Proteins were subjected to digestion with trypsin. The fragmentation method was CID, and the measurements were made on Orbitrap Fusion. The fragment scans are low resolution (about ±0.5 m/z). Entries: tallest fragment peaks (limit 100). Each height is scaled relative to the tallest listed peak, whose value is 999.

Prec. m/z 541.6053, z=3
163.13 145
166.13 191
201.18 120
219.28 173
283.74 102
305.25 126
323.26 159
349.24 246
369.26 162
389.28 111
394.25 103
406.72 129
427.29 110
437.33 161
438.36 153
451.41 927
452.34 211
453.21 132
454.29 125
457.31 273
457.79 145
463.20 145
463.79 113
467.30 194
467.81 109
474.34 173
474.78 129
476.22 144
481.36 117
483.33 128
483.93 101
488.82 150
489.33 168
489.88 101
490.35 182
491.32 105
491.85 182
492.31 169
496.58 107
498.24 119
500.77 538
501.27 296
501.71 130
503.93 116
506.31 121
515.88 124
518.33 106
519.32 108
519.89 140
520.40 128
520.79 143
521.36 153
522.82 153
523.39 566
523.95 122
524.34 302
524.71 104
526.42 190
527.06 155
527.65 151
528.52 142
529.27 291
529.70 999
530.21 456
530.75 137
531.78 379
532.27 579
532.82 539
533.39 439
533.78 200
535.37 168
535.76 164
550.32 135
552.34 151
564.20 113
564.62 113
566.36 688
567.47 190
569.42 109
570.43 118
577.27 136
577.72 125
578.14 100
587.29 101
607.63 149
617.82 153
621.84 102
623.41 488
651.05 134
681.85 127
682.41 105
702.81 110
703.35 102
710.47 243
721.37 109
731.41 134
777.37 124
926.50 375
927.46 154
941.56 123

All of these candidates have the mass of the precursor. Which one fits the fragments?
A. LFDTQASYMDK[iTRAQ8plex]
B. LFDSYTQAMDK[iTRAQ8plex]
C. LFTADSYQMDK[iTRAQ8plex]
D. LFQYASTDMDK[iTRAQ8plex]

LFQYASTDMDK[iTRAQ8plex], choice D. Matching the b and y ions to the spectrum gives 7 for A, 7 for B, 6 for C and 14 for D.

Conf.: confident
Explained peaks:
389.28  b3+
451.41  y1+
452.34  y1+ isotope
457.31  y5++
463.79  b8++
500.77  y6++
529.70  b9++
535.37  b4-NH3+
552.34  b4+
566.36  y2+
567.47  y2+ isotope
617.82  y8++
623.41  b5+
710.47  b6+
926.50  b8+
927.46  b8+ isotope